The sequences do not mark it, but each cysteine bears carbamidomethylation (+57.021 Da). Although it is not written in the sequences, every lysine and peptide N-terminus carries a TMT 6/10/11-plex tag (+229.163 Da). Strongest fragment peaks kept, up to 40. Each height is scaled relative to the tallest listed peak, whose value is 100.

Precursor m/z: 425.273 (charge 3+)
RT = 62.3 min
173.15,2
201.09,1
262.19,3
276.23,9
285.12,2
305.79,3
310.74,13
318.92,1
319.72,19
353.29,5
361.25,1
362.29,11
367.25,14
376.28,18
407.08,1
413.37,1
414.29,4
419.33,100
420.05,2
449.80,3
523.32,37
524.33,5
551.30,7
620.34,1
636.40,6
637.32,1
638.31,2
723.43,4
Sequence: AIHSIFK (confident, 98%)
Share of listed intensity explained: 94%
Bonds covered: 5 of 6
Organism: Homo sapiens
Measured neutral mass: 1272.797 Da
Stretches of unproven order: A1-I2
Interpreted peaks: 262.19 -> y2 2+, 276.23 -> b3 2+, 310.74 -> b4-H2O 2+, 319.72 -> b4 2+, 353.29 -> y4-H2O 2+, 362.29 -> y4 2+, 367.25 -> b5-H2O 2+, 376.28 -> y1, 414.29 -> b2, 419.33 -> prec-H2O 3+, 449.80 -> b6 2+, 523.32 -> y2, 524.33 -> y2 iso1, 551.30 -> b3, 636.40 -> y3, 637.32 -> y3 iso1, 638.31 -> b4, 723.43 -> y4

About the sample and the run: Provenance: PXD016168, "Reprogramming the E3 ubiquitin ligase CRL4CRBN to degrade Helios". The sample under study is from Homo sapiens. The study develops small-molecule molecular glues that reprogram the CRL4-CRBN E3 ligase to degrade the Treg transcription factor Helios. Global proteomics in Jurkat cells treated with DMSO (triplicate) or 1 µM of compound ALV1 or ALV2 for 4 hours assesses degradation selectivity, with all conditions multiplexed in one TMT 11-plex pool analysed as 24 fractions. Conditions of this sample: run type: fraction series; strain: Jurkat; material: cells; health: T-cell acute lymphoblastic leukemia cell line; time: 4 hours; tmt channels: vehicle (DMSO) x3, ALV1 1 µM, ALV2 1 µM; fraction: 2. The digestion used trypsin. The spectra come from Orbitrap Fusion Lumos, and fragmentation was by CID. MS2 resolution: low (0.5 m/z tolerance).